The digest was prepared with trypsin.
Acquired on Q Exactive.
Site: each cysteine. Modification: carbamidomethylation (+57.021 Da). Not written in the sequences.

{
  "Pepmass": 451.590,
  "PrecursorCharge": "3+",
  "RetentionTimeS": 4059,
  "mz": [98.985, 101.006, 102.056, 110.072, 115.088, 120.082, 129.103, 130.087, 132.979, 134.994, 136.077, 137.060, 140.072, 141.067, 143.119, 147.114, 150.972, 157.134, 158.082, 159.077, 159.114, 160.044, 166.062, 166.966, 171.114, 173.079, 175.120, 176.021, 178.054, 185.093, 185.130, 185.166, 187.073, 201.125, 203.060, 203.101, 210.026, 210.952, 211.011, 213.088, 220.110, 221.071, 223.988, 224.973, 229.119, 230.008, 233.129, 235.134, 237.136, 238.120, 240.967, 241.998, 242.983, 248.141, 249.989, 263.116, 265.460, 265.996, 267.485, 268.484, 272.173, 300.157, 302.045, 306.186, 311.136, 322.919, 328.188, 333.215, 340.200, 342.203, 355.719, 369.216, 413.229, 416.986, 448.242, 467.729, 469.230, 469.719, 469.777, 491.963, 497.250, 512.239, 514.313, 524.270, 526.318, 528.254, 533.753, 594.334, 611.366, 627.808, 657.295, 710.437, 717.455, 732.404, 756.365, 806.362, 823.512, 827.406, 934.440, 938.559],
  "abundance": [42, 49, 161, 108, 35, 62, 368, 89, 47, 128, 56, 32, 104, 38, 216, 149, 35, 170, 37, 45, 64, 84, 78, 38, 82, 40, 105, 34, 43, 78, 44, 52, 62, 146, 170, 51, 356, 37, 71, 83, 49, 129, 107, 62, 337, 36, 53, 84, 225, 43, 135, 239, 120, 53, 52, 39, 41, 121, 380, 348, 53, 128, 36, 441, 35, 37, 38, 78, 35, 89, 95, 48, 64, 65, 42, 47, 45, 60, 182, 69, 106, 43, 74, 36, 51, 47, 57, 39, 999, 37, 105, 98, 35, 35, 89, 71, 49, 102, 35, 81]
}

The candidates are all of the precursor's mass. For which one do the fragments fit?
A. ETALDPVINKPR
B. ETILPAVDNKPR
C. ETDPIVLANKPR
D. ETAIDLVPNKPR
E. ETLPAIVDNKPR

D, i.e. ETAIDLVPNKPR.

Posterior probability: 0.99
Explained peaks: {"a1": 102.056, "y1": 175.120, "a2": 203.101, "b2-18": 213.088, "y2": 272.173, "int. AID": 300.157, "y5(2+)": 306.186, "int. DLV": 328.188, "int. PNK": 340.200, "int. IDL": 342.203, "y6(2+)": 355.719, "y8(2+)": 469.777, "b5-18": 512.239, "y4": 514.313, "y9(2+)": 526.318, "y5-17": 594.334, "y5": 611.366, "y6": 710.437, "y7": 823.512}